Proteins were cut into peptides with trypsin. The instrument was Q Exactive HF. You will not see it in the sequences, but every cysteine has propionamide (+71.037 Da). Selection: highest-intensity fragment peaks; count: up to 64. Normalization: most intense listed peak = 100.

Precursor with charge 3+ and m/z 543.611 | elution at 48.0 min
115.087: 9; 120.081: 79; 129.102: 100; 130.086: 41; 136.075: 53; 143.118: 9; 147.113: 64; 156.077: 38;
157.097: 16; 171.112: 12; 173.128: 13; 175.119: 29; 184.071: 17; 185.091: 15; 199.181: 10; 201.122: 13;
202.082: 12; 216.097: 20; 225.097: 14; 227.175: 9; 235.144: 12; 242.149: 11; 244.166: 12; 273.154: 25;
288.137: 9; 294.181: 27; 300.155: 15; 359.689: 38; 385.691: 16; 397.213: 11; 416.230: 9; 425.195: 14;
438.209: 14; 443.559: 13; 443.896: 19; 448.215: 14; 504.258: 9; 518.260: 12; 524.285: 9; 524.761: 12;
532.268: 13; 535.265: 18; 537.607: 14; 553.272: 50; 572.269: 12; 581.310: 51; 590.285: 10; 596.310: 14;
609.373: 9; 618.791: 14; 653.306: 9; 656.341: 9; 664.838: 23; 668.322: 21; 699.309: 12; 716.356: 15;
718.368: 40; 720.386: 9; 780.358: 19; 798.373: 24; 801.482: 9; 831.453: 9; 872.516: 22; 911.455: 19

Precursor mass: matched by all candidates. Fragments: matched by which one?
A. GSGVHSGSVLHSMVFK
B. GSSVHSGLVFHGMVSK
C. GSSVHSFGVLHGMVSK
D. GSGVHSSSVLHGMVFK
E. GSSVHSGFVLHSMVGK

The peptide is GSGVHSSSVLHGMVFK (D).

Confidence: secure
Peak annotations:
y1-H2O: 129.102
immonium F: 120.081
y1: 147.113
y5: 581.310
b12++: 553.272
y1-NH3: 130.086
y6: 718.368
y6++: 359.689
y2: 294.181
b9: 798.373
y12++: 664.838
b14++: 668.322
b10: 911.455
b9-H2O: 780.358
b3-H2O: 184.071
int(GV): 157.097
int(HS): 225.097
b5: 438.209
y11++: 596.310
int(HGMV): 425.195
parent-H2O+++: 537.607
b13++: 618.791
b3: 202.082
b8: 699.309
b11++: 524.761
y7: 831.453
y4: 524.285
y7++: 416.230
int(GMV): 288.137